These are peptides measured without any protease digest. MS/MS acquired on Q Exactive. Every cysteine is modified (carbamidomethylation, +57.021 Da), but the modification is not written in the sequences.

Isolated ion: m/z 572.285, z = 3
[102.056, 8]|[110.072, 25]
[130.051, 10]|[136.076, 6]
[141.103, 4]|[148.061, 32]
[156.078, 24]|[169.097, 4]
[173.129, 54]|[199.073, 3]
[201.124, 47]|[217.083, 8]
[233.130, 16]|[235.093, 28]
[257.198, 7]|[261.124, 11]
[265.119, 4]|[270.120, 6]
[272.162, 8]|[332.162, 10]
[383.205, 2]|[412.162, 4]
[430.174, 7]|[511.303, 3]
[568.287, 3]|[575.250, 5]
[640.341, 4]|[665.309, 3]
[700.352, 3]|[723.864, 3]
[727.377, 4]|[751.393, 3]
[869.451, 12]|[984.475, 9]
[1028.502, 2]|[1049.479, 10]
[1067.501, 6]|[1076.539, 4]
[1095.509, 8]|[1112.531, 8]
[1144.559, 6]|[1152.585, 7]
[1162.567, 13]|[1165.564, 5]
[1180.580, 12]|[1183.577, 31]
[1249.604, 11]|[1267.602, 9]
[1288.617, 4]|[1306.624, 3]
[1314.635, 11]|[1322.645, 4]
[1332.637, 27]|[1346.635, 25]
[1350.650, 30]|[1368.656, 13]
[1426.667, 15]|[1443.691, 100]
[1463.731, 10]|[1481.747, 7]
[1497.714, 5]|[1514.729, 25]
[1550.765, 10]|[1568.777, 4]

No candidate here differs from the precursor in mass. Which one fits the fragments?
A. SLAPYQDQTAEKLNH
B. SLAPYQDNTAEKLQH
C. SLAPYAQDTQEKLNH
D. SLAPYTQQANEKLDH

C, i.e. SLAPYAQDTQEKLNH. Looking at matched b and y ions, we get 12 for A, 7 for B, 15 for C and 7 for D.

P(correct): 99%
What each peak is:
Imm-E 102.056
Imm-H 110.072
Imm-Y 136.076
internal AP-CO 141.103
y1 156.078
internal AP 169.097
a2 173.129
internal DT-H2O 199.073
b2 201.124
internal DT 217.083
internal PY-CO 233.130
internal PY 261.124
y2 270.120
b3 272.162
internal APY 332.162
y3 383.205
y4 511.303
internal PYAQD 575.250
y5 640.341
y11-NH3^2 665.309
y7 869.451
y8 984.475
y9-NH3 1095.509
y9 1112.531
y10-H2O 1165.564
y10 1183.577
b12-H2O 1314.635
b12 1332.637
y11 1346.635
y12-NH3 1426.667
y12 1443.691
y13-NH3 1497.714
y13 1514.729
Probable co-eluting peptide: EYHAKATEHLSTLSE, 3+, precursor 572.61. Ions: y1 148.061, y2 235.093, b3 430.174, b9 1067.501, b10 1180.580, b12 1368.656, b13 1481.747, b14 1568.777